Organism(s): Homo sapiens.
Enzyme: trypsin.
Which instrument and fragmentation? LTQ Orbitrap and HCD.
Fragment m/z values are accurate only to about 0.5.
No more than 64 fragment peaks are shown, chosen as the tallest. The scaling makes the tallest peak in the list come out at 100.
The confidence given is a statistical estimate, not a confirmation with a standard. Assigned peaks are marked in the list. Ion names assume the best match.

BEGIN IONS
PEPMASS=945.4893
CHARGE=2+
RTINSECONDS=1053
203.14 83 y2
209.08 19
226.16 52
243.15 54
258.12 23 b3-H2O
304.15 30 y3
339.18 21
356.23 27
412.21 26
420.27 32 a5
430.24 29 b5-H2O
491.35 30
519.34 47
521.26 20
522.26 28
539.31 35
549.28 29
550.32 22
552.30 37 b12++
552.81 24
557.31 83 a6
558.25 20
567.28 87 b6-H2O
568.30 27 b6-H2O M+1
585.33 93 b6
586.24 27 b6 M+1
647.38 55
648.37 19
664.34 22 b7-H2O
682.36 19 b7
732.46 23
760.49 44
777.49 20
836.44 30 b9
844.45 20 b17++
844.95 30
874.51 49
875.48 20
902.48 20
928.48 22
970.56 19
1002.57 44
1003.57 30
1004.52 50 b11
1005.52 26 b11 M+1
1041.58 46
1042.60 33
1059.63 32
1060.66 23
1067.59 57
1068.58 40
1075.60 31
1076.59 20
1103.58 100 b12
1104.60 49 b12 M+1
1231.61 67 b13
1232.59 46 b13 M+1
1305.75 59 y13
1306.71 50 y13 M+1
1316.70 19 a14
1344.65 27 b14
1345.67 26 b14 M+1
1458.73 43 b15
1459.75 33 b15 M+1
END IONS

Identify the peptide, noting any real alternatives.
SSTATHPPGPAVQLNKTPS
Probability correct: 0.99
Lower-ranked matches: none close

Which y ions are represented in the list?
y2, y3 and y13.